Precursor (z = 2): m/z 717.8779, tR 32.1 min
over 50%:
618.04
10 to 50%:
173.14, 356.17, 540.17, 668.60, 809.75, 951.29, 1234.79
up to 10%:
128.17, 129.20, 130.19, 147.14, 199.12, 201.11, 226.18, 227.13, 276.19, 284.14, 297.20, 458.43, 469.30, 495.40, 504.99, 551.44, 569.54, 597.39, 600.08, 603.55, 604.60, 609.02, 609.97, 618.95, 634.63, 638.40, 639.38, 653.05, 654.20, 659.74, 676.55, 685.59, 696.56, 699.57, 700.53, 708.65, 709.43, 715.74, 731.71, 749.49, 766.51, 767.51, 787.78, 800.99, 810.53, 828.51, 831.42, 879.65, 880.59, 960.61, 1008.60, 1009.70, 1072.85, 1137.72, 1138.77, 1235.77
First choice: VTPEEIQSFKEK, high, 99%
Calculated monoisotopic mass: 1433.7402 Da | Share of listed intensity explained: 50% | Cleavages seen: 10 of 11 | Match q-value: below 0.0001 | Source protein: Rhoptry metalloprotease toxolysin TLN1 (TLN1, S8G9G0) | Residues: 1578-1589 | Protein's organism: Toxoplasma gondii
Explained peaks:
147.14,y1+ +K
276.19,y2+ +E
551.44,y4+ +FK
638.40,y5+ +S
766.51,y6+ +Q
879.65,y7+ +I
1008.60,y8+ +E
504.99,y8++
1137.72,y9+ +E
1234.79,y10+ +P
618.04,y10++
668.60,y11++ +T
201.11,b2+ +VT
129.20,y1-H2O+
749.49,y6-NH3+
173.14,a2+
639.38,y5+ 13C
767.51,y6+ 13C
1009.70,y8+ 13C
1138.77,y9+ 13C
1235.77,y10+ 13C

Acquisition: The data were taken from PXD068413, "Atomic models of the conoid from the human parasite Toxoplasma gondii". Sample source (organism): Toxoplasma gondii. Cryo-EM structures of the Toxoplasma gondii conoid complexes were determined and conoid proteins identified. Proteomics of isolated conoid preparations (gel-separated, pooled sections) supported protein identification; a single run is deposited. Proteolysis was carried out with trypsin. Data acquired on Orbitrap Eclipse. Low-resolution MS/MS; allow 0.5 m/z on fragment masses.